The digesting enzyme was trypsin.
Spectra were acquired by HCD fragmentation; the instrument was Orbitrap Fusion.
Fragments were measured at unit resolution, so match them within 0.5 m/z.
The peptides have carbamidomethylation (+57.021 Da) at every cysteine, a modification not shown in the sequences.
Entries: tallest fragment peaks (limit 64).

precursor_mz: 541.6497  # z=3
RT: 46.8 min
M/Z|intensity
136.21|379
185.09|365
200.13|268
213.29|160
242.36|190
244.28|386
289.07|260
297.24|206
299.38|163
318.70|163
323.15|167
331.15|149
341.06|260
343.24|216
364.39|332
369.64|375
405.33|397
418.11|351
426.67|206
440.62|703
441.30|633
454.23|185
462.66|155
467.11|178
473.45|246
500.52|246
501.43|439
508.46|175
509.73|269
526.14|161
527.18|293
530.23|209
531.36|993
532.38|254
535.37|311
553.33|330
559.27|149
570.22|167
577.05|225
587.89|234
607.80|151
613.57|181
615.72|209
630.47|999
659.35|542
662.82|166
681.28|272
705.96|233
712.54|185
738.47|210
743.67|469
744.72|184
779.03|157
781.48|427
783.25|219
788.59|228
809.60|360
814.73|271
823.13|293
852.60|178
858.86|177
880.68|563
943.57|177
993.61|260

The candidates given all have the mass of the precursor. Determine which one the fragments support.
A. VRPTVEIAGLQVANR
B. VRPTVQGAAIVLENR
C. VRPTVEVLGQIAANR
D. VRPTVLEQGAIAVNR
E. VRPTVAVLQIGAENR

Which one? B, VRPTVQGAAIVLENR. b and y ions matched in the spectrum: 5 for A, 18 for B, 5 for C, 6 for D and 7 for E.

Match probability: 0.99
Annotated peaks:
y2	289.07
b7++	369.64
b8++	405.33
y3	418.11
b9++	440.62
b4	454.23
y4	531.36
y4 isotope	532.38
b5	553.33
y5	630.47
b7	738.47
y6	743.67
y6 isotope	744.72
b8	809.60
y7	814.73
b9	880.68
b10	993.61